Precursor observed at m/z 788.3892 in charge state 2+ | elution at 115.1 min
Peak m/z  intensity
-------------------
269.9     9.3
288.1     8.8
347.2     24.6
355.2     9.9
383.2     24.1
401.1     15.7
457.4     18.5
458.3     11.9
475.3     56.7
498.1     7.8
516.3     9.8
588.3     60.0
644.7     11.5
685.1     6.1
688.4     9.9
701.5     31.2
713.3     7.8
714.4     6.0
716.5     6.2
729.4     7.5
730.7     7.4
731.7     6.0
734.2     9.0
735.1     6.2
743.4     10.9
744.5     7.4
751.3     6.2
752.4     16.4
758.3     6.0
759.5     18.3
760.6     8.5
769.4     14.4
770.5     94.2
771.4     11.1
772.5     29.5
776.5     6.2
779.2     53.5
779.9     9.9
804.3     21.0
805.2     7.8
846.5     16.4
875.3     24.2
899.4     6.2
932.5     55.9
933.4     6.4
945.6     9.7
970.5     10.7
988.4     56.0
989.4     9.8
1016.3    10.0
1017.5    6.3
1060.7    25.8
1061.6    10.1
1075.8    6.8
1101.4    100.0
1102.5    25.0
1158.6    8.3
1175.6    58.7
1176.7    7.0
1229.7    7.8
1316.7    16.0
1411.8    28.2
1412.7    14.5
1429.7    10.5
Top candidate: (+27.99)-GDSIDQC(+57.02)ALIQSIK (prob. 90%)
Modified residues: formylation on the N-terminus and carbamidomethylation on C7
Elemental formula: C65H110N18O25S
Explained intensity: 67%
Backbone bonds with an ion: 12 of 13
Protein match: Collagen alpha-3(VI) chain (COL6A3, P12111)
Measured neutral mass: 1574.764 Da
Identified fragments: 347.2 [y3] | 475.3 [y4] | 588.3 [y5] | 701.5 [y6] | 772.5 [y7] | 932.5 [y8] | 1060.7 [y9] | 1175.6 [y10] | 688.4 [y12++] | 288.1 [b3] | 401.1 [b4] | 516.3 [b5] | 804.3 [b7] | 875.3 [b8] | 988.4 [b9] | 1101.4 [b10] | 1229.7 [b11] | 1316.7 [b12] | 1429.7 [b13] | 457.4 [y4-H2O] | 1158.6 [y10-NH3] | 269.9 [b3-H2O] | 383.2 [b4-H2O] | 498.1 [b5-H2O] | 970.5 [b9-H2O] | 779.2 [precursor-H2O++] | 805.2 [b7 M+1] | 933.4 [y8 M+1] | 989.4 [b9 M+1] | 1061.6 [y9 M+1] | 1102.5 [b10 M+1] | 1176.7 [y10 M+1]

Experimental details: The sample originates from Homo sapiens. The sample: material: carotid atherosclerotic plaque tissue; clinical group: carotid atherosclerosis; method: SDS-PAGE in-gel tryptic digest, label-free LC-MS/MS; fraction: gel band 1. The proteins underwent trypsin digestion. Method used for fragmentation: CID. Fragment masses are of low resolution, good to about 0.5 m/z.